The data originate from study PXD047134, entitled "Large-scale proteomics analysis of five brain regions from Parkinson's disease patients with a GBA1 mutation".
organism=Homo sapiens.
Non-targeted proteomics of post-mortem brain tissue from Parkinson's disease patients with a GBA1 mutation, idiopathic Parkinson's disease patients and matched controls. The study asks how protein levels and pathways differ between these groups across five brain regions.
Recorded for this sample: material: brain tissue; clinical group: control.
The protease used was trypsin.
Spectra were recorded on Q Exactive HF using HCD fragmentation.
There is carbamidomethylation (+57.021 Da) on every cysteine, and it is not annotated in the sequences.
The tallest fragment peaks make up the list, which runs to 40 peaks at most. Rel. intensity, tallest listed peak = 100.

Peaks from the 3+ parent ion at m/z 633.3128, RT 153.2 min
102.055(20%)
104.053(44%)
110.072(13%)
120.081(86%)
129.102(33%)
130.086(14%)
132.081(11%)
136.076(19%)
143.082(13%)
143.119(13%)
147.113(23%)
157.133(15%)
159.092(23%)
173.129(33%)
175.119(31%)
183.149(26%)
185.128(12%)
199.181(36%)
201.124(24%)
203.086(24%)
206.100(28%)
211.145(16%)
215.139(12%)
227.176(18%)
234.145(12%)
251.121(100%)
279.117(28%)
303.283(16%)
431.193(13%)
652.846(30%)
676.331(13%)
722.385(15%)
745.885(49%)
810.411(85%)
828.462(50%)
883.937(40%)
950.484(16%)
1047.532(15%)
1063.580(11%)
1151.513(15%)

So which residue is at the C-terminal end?
R, arginine.

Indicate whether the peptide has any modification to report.
No, there is none to report.

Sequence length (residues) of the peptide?
Residue count: 14.

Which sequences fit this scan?
* MFEWTRPQQLVCFR, 0.99

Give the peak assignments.
y1+ (175.119) | y7+ (950.484) | y8+ (1047.532) | y10++ (652.846) | y11++ (745.885) | y12++ (810.411) | y13++ (883.937) | b2+ (279.117) | a2+ (251.121) | imm E (102.055) | imm M (104.053) | imm F (120.081) | imm W (159.092)

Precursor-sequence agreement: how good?
The calculated m/z is 633.3115, so the error is +2.0 ppm.

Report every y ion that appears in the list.
y1, y7, y8, y10, y11, y12 and y13.